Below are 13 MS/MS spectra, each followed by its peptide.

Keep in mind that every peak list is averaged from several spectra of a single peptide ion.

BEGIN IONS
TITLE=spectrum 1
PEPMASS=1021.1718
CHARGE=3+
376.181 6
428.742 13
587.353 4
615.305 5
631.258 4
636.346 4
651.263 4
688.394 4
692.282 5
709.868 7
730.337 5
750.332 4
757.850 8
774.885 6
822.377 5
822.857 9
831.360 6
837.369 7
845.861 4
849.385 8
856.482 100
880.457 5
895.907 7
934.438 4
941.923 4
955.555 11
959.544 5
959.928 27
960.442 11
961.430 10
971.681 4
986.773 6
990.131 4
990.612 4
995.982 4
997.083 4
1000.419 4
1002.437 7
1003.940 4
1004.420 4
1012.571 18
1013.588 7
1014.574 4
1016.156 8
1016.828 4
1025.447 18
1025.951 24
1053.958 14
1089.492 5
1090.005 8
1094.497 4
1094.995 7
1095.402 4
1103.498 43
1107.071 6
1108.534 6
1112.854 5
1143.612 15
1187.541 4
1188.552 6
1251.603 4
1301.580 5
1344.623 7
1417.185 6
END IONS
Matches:
  VEFADSTVSSGHSPLEFQMGVPAPMTLVK (highly likely, 90%)
Fragment ions: {"688.394": "y6", "856.482": "y8", "428.742": "y8(2+)", "955.555": "y9", "1012.571": "y10", "1143.612": "y11", "636.346": "y12(2+)", "709.868": "y13(2+)", "1417.185": "y27(2+)", "376.181": "b3", "750.332": "b7", "849.385": "b8", "757.850": "b15(2+)", "822.377": "b16(2+)", "895.907": "b17(2+)", "959.928": "b18(2+)", "1025.447": "b19(2+)", "1053.958": "b20(2+)", "1103.498": "b21(2+)", "1187.541": "b23(2+)", "1301.580": "b25(2+)", "631.258": "b6-H2O", "831.360": "b8-H2O", "1094.497": "b21-H2O(2+)", "1094.995": "b21-NH3(2+)", "615.305": "internal-PLEFQ", "960.442": "b18(2+) iso1", "1013.588": "y10 iso1", "1014.574": "y10 iso2", "1025.951": "b19(2+) iso1"}

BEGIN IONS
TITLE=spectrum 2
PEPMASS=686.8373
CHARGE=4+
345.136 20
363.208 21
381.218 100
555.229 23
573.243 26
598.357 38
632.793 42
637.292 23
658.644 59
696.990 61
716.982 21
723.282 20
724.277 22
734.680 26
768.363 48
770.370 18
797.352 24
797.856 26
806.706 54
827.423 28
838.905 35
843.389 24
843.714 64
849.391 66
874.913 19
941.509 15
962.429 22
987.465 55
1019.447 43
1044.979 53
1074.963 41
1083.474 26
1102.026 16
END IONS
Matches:
  VVQDTIDPEAHIEFRPNTADDPHK (highly likely, 90%)
Fragment ions: {"381.218": "y3", "770.370": "y13(2+)", "838.905": "y14(2+)", "987.465": "y17(2+)", "658.644": "y17(3+)", "1044.979": "y18(2+)", "696.990": "y18(3+)", "734.680": "y19(3+)", "768.363": "y20(3+)", "806.706": "y21(3+)", "849.391": "y22(3+)", "637.292": "y22(4+)", "363.208": "y3-H2O", "345.136": "internal-QDT"}

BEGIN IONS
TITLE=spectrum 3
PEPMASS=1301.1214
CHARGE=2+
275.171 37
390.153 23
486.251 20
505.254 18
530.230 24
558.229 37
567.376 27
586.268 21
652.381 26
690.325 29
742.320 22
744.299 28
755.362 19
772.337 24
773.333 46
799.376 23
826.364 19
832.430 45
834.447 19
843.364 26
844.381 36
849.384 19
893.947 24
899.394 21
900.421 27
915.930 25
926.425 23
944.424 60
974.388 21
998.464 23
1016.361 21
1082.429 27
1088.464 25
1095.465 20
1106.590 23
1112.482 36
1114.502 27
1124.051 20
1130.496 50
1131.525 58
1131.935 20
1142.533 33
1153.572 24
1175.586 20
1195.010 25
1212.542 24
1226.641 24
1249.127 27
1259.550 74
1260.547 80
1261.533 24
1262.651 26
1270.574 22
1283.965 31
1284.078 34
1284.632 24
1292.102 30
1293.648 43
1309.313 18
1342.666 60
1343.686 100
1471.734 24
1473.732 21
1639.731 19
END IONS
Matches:
  WVDIEEATWEPAENVDTELVQK (highly likely, 90%)
Fragment ions: {"275.171": "y2", "832.430": "y7", "1342.666": "y12", "1471.734": "y13", "772.337": "b6", "843.364": "b7", "944.424": "b8", "1130.496": "b9", "1259.550": "b10", "1639.731": "y14-H2O", "926.425": "b8-H2O", "1112.482": "b9-H2O", "1292.102": "precursor-H2O(2+)", "1260.547": "b10 iso1", "1261.533": "b10 iso2"}

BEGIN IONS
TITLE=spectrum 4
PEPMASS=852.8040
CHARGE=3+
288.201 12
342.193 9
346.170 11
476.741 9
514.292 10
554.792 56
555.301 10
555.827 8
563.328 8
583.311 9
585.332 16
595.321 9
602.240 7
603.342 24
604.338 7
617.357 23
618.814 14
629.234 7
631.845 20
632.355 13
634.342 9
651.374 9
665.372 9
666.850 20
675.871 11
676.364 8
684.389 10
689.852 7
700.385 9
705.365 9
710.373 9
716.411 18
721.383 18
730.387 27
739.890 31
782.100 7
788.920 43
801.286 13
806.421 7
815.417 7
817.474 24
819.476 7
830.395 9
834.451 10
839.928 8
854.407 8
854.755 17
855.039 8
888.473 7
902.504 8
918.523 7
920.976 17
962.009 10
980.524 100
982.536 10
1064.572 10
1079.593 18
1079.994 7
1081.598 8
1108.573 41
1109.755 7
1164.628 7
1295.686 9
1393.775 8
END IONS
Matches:
  VNFPVHAWIVVSQVYTVESLLR (highly likely, 90%)
Fragment ions: {"288.201": "y2", "617.357": "y5", "716.411": "y6", "817.474": "y7", "980.524": "y8", "1079.593": "y9", "604.338": "y10(2+)", "1393.775": "y12", "1064.572": "b9", "631.845": "b11(2+)", "788.920": "b14(2+)", "920.976": "b16(2+)", "595.321": "y10-H2O(2+)", "676.364": "b6-H2O", "666.850": "b12-NH3(2+)", "730.387": "b13-H2O(2+)", "962.009": "b17-NH3(2+)", "632.355": "b11(2+) iso1"}

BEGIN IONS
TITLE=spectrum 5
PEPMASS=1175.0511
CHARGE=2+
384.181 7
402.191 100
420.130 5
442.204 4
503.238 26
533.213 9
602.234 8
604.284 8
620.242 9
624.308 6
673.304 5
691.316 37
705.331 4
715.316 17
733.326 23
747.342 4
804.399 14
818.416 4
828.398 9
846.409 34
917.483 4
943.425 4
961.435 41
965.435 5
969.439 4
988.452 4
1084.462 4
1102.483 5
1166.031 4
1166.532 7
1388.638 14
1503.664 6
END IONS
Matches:
  VC(+57.02)C(+57.02)LSIIDPGDSDIISTTPGTQ (almost certain, 99%)
Fragment ions: {"402.191": "y4", "503.238": "y5", "604.284": "y6", "691.316": "y7", "804.399": "y8", "917.483": "y9", "1388.638": "y14", "1503.664": "y15", "420.130": "b3", "533.213": "b4", "620.242": "b5", "733.326": "b6", "846.409": "b7", "961.435": "b8", "384.181": "y4-H2O", "673.304": "y7-H2O", "602.234": "b5-H2O", "715.316": "b6-H2O", "828.398": "b7-H2O", "943.425": "b8-H2O", "705.331": "a6", "818.416": "a7", "1166.031": "precursor-H2O(2+)", "1166.532": "precursor-NH3(2+)"}

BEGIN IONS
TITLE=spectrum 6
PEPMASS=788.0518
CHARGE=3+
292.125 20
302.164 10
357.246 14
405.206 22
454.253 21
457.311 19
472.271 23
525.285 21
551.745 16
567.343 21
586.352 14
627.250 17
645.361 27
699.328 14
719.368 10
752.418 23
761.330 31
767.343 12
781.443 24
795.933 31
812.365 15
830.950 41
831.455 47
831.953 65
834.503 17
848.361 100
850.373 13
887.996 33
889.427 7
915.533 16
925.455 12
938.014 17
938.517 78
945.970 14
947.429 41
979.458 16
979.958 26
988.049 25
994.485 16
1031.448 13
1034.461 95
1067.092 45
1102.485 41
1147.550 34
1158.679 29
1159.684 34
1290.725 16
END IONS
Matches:
  YQLPGEDLDALISVSNDEDLR (highly likely, 90%)
Fragment ions: {"761.330": "y6", "848.361": "y7", "947.429": "y8", "1034.461": "y9", "1147.550": "y10", "979.458": "y18(2+)", "292.125": "b2", "405.206": "b3", "1031.448": "b9", "1102.485": "b10", "627.250": "internal-PGEDLD", "979.958": "y18(2+) iso1"}

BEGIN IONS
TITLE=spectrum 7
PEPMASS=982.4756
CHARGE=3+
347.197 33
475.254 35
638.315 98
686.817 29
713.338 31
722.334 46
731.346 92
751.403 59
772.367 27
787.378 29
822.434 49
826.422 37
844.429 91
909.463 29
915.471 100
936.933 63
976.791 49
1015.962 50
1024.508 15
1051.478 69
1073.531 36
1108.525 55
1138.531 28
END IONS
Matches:
  VSTSQDILAGTSAN(+0.98)GVASFDNSALYQTAR (highly likely, 90%)
Fragment ions: {"347.197": "y3", "475.254": "y4", "638.315": "y5", "751.403": "y6", "822.434": "y7", "909.463": "y8", "1138.531": "y10", "686.817": "y12(2+)", "722.334": "y13(2+)", "936.933": "y18(2+)", "1015.962": "y20(2+)", "1051.478": "y21(2+)", "731.346": "b7", "844.429": "b8", "915.471": "b9", "1073.531": "b11", "713.338": "b7-H2O", "826.422": "b8-H2O", "976.791": "precursor-NH3(3+)"}

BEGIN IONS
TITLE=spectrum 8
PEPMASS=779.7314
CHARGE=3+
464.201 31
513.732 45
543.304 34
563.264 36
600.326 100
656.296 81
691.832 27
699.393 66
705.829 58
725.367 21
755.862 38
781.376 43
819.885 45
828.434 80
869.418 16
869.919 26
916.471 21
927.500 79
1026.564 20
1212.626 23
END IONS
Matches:
  YPM(+15.99)VPGHEVVGEVVEVGPEVAK (highly likely, 90%)
Fragment ions: {"543.304": "y5", "600.326": "y6", "699.393": "y7", "828.434": "y8", "927.500": "y9", "1026.564": "y10", "1212.626": "y12", "725.367": "y21(3+)", "464.201": "b8(2+)", "513.732": "b9(2+)", "563.264": "b10(2+)", "656.296": "b12(2+)", "705.829": "b13(2+)", "819.885": "b15(2+)", "869.418": "b16(2+)", "869.919": "b16(2+) iso1"}

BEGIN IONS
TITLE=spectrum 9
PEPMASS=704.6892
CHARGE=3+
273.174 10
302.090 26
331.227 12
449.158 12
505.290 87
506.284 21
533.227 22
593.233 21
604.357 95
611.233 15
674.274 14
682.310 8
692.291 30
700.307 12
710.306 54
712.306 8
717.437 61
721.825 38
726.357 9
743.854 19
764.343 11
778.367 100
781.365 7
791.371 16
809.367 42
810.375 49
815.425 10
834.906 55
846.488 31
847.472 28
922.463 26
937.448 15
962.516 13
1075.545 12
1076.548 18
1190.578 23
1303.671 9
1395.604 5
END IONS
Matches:
  YLC(+57.02)SSVVLDNDELVSSLAK (almost certain, 99%)
Fragment ions: {"331.227": "y3", "505.290": "y5", "604.357": "y6", "717.437": "y7", "846.488": "y8", "1075.545": "y10", "1190.578": "y11", "1303.671": "y12", "611.233": "b5", "710.306": "b6", "809.367": "b7", "922.463": "b8", "1395.604": "b12", "593.233": "b5-H2O", "692.291": "b6-H2O", "791.371": "b7-H2O", "682.310": "a6"}

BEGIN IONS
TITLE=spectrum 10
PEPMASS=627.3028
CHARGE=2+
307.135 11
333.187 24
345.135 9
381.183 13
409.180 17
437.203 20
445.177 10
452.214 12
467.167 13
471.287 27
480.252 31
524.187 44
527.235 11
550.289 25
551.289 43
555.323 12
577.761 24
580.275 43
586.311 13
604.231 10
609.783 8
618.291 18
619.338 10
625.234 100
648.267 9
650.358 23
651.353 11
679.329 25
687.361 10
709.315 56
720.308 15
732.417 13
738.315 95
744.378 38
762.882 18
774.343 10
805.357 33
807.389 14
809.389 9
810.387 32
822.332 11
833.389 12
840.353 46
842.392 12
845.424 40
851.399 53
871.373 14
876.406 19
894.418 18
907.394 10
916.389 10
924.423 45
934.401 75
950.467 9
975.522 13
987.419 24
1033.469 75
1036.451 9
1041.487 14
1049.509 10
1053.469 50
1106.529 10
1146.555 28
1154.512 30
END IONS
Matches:
  VTENC(+57.02)VAFWK (almost certain, 99%)
Fragment ions: {"333.187": "y2", "480.252": "y3", "551.289": "y4", "650.358": "y5", "810.387": "y6", "924.423": "y7", "1053.469": "y8", "527.235": "y8(2+)", "1154.512": "y9", "577.761": "y9(2+)", "604.231": "b5", "774.343": "b7", "907.394": "y7-NH3", "1036.451": "y8-NH3", "618.291": "precursor-H2O(2+)", "345.135": "internal-TEN", "445.177": "internal-NC(+57.02)VA", "651.353": "y5 iso1"}

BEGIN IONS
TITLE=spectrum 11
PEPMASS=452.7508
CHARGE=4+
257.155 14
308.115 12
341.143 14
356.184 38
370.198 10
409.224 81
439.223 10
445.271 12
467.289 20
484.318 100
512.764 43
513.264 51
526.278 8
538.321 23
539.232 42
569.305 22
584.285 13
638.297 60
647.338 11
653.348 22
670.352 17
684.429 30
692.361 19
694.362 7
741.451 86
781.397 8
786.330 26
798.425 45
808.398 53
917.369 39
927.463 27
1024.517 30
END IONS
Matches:
  VGQAITTLPENFKPHR (highly likely, 90%)
Fragment ions: {"409.224": "y3", "798.425": "y6", "927.463": "y7", "1024.517": "y8", "512.764": "y8(2+)", "569.305": "y9(2+)", "670.352": "y11(2+)", "356.184": "b4", "781.397": "y6-NH3", "653.348": "b7-H2O", "257.155": "a3", "341.143": "internal-PEN", "370.198": "internal-GQAI", "513.264": "y8(2+) iso1"}

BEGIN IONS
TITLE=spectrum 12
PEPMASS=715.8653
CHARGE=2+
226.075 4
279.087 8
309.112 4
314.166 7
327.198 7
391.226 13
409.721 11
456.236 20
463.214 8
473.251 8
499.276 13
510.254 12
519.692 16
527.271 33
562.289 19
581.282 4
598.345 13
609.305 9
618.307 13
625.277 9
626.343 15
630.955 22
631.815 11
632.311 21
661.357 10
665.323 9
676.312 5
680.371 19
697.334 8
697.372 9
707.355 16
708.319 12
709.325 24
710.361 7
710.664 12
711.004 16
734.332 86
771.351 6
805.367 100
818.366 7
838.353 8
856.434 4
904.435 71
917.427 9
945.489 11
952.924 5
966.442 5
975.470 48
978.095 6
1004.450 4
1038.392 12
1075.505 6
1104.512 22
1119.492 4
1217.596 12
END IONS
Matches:
  VNLEAVAGDVSGSGR (almost certain, 99%)
Fragment ions: {"463.214": "y5", "562.289": "y6", "734.332": "y8", "805.367": "y9", "904.435": "y10", "975.470": "y11", "1104.512": "y12", "1217.596": "y13", "609.305": "y13(2+)", "327.198": "b3", "456.236": "b4", "527.271": "b5", "626.343": "b6", "697.372": "b7", "510.254": "b5-NH3", "499.276": "a5", "598.345": "a6", "314.166": "internal-LEA"}

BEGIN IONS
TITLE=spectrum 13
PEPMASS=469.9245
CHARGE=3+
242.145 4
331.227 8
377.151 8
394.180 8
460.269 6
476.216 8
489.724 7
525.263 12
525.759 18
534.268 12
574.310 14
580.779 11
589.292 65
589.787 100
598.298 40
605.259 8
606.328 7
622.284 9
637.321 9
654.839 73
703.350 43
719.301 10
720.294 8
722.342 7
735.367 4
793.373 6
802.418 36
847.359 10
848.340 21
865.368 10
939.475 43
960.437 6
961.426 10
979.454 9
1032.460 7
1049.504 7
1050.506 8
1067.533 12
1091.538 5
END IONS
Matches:
  VIQQHVENELAK (almost certain, 99%)
Fragment ions: {"331.227": "y3", "460.269": "y4", "574.310": "y5", "703.350": "y6", "802.418": "y7", "939.475": "y8", "1067.533": "y9", "534.268": "y9(2+)", "598.298": "y10(2+)", "654.839": "y11(2+)", "606.328": "b5", "1050.506": "y9-NH3", "525.263": "y9-H2O(2+)", "525.759": "y9-NH3(2+)", "589.787": "y10-NH3(2+)", "242.145": "internal-IQ", "394.180": "internal-QQH"}

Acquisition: Organism(s): Zea mays. For these spectra the fragmentation method was CID.